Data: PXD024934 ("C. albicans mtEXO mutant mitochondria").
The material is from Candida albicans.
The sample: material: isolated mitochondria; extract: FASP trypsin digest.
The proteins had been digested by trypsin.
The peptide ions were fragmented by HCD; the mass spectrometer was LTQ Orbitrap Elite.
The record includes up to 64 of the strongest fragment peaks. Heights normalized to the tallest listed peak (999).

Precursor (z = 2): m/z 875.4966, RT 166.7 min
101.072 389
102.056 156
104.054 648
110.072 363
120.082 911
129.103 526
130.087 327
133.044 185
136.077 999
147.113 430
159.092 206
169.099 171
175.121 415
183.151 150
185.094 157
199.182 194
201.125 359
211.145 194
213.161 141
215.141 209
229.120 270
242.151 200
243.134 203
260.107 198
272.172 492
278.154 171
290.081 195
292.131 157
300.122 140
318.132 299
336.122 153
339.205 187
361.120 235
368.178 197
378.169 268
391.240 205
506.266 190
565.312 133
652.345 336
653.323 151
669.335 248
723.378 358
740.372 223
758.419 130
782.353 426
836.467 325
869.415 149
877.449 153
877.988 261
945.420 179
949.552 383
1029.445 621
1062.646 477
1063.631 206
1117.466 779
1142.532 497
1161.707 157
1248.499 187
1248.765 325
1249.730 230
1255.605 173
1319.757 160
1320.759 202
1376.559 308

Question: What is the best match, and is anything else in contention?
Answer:
1) TTDLASVLLLASLYNR 99%

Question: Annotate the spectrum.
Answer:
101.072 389 ?
102.056 156 ?
104.054 648 ?
110.072 363 ?
120.082 911 ?
129.103 526 ?
130.087 327 ?
133.044 185 ?
136.077 999 imm(Y)
147.113 430 ?
159.092 206 ?
169.099 171 ?
175.121 415 y1
183.151 150 ?
185.094 157 b2-H2O
199.182 194 ?
201.125 359 ?
211.145 194 ?
213.161 141 ?
215.141 209 ?
229.120 270 ?
242.151 200 ?
243.134 203 ?
260.107 198 ?
272.172 492 ?
278.154 171 ?
290.081 195 ?
292.131 157 ?
300.122 140 b3-H2O
318.132 299 b3
336.122 153 ?
339.205 187 ?
361.120 235 ?
368.178 197 ?
378.169 268 ?
391.240 205 ?
506.266 190 ?
565.312 133 y4
652.345 336 y5
653.323 151 ?
669.335 248 ?
723.378 358 y6
740.372 223 ?
758.419 130 ?
782.353 426 ?
836.467 325 y7
869.415 149 ?
877.449 153 ?
877.988 261 ?
945.420 179 ?
949.552 383 y8
1029.445 621 ?
1062.646 477 y9
1063.631 206 ?
1117.466 779 ?
1142.532 497 ?
1161.707 157 y10
1248.499 187 ?
1248.765 325 ?
1249.730 230 ?
1255.605 173 ?
1319.757 160 ?
1320.759 202 ?
1376.559 308 ?

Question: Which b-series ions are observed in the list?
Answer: b3.

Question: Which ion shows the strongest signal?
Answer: m/z 136.077 represents imm(Y), namely the immonium ion of tyrosine.

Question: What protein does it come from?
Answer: Pyrimidine-specific carbamoyl phosphate synthase-aspartate carbamoyl transferase (URA2, A0A1D8PTD1), residues 1633 to 1648.

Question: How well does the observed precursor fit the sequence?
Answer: m/z calculated: 875.4909. Resulting error: +6.5 ppm.